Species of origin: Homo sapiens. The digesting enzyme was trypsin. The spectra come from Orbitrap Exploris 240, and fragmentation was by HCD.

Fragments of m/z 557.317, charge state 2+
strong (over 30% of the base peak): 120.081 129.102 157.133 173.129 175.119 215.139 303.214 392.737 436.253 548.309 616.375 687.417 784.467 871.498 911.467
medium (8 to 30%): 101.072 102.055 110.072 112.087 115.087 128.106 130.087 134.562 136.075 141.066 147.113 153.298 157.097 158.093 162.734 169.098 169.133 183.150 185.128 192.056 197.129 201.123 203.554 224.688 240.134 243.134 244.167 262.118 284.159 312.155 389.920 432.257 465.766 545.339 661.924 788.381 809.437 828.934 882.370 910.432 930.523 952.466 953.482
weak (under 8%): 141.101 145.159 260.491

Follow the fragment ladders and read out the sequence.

Charge 2+ and m/z 557.317 put the neutral mass of the precursor at 1112.619 Da.

y fragments, read from the C-terminus, starting with one water and one proton (19.018):
y1 175.119: +156.101 = R
y2 303.214: +128.095 = K
y3 432.257: +129.043 = E
y4 545.339: +113.082 = L/I
y5 616.375: +71.036 = A
y6 687.417: +71.042 = A
y7 784.467: +97.050 = P
y8 871.498: +87.031 = S
From the final y ion to the whole peptide (MH+): 242.13 = a gap consistent with E + L/I, or K + N

From these steps alone: <242.13>SPAALEKR. L stands for leucine or isoleucine, which have the same mass.

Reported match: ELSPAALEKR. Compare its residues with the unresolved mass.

242.13 = EL (calculated 242.127)
The whole peptide comes to 1112.619 Da, against 1112.619 measured.

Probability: 99%
Annotated peaks: y1 175.119, y2 303.214, y3 432.257, y4 545.339, y5 616.375, y6 687.417, y7 784.467, y7^2 392.737, y8 871.498, y8^2 436.253, b2 243.134, y1-NH3 158.093, b3-H2O 312.155, a1 102.055, a2 215.139, precursor-H2O^2 548.309, int(PA-CO) 141.101, int(AL-CO) 157.133, int(PA) 169.098, int(LS-CO) 173.129, int(AL) 185.128, int(LS) 201.123, int(PAA) 240.134, imm(R-NH3) 112.087